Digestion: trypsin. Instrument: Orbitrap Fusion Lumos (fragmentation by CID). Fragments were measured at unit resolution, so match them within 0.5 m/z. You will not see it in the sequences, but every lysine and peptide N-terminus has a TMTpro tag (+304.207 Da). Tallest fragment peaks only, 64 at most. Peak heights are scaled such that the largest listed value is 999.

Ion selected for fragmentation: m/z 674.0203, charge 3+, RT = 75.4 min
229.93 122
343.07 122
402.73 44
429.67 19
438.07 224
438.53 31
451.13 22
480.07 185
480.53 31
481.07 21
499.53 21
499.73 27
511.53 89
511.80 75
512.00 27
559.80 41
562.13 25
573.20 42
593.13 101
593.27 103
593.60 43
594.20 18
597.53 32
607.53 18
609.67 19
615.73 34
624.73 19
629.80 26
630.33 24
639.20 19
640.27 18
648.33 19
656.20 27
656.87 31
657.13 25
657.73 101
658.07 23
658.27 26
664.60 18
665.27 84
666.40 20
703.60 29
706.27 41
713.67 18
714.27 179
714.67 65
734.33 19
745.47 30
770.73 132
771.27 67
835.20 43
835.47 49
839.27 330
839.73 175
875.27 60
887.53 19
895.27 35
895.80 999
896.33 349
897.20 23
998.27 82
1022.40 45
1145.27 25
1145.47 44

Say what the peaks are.
ion	m/z
y2	229.93
y3	343.07
y4	480.07
y5	593.27
y6	706.27
y7	835.47
y8	998.27
y8++	499.73
y9	1145.47
y9++	573.20
b2	562.13
b5	875.27
b5++	438.07
b6	1022.40
b8++	657.73
b9++	714.27
b10++	770.73
b11++	839.27
b12++	895.80

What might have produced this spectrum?
EQQNAFYEILHLPN - near certain, 99%

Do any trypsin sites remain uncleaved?
There are none.

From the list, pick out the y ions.
y2, y3, y4, y5, y6, y7, y8 and y9.